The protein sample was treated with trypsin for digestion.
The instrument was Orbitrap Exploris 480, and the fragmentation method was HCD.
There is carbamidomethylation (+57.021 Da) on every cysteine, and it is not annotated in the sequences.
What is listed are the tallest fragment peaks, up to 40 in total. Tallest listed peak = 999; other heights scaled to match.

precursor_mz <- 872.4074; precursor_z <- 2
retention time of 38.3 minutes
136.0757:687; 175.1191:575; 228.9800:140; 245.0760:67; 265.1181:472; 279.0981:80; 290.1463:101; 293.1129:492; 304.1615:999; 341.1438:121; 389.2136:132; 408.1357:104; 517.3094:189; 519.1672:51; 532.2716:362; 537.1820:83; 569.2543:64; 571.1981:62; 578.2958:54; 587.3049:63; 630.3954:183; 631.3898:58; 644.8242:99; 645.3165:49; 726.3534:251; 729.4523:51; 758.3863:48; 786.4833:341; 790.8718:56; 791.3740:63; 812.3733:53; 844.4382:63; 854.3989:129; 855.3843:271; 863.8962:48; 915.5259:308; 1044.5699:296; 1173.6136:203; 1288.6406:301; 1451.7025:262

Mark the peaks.
  175.1191 y1
  290.1463 y2
  389.2136 y3
  517.3094 y4
  630.3954 y5
  786.4833 y7
  915.5259 y8
  1044.5699 y9
  1173.6136 y10
  587.3049 y10++
  1288.6406 y11
  644.8242 y11++
  1451.7025 y12
  726.3534 y12++
  790.8718 y13++
  293.1129 b2
  571.1981 b4
  265.1181 a2
  863.8962 precursor-NH3++
  245.0760 int DE
  279.0981 int YD
  537.1820 int EYDE
  136.0757 immonium Y
  791.3740 y13++ isotope

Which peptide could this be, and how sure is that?
YEYDEEEGVIKVDR (almost certain)

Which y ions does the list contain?
y1, y2, y3, y4, y5, y7, y8, y9, y10, y11, y12 and y13.

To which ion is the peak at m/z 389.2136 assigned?
The signal at m/z 389.2136 corresponds to y3, namely the last 3 residues (VDR), charge 1+.